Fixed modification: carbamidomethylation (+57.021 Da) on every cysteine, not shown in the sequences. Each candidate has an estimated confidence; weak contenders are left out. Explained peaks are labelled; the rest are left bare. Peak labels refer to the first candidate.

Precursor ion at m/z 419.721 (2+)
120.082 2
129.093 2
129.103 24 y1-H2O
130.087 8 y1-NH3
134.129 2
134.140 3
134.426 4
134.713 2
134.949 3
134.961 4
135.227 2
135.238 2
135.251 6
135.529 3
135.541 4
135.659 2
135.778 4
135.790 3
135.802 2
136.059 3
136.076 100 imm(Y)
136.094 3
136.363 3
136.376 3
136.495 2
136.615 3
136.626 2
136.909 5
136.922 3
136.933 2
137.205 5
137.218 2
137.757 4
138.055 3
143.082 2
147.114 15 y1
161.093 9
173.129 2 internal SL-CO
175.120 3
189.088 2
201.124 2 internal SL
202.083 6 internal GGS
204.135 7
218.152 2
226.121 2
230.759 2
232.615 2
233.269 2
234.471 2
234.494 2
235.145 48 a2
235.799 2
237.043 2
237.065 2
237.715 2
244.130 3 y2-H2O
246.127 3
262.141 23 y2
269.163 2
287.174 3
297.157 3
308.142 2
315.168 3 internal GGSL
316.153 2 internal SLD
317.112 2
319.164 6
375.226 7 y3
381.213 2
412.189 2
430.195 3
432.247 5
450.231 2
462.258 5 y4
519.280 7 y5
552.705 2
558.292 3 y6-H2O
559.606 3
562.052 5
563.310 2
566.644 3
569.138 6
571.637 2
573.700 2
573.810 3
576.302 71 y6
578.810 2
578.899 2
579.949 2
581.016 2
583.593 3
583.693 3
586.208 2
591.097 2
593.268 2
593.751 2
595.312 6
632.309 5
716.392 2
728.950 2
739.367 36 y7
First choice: VYGGSLDK (99%)
Modifications: none; Formula: C37H59N9O13; Matched intensity: 61%; Bond coverage: 7 of 7; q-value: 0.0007; Observed mass: 837.427 Da; Residues whose order the peaks leave open: none

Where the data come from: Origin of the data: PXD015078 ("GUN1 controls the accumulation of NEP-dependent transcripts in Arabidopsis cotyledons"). Organism(s): Arabidopsis thaliana. Experimental condition: strain: Col-0; genotype: wild type; material: seedlings (cotyledons); treatment: lincomycin; time: 6 days after sowing; extract: soluble protein fraction. The digestion used trypsin. Tandem mass spectra were obtained on Q Exactive.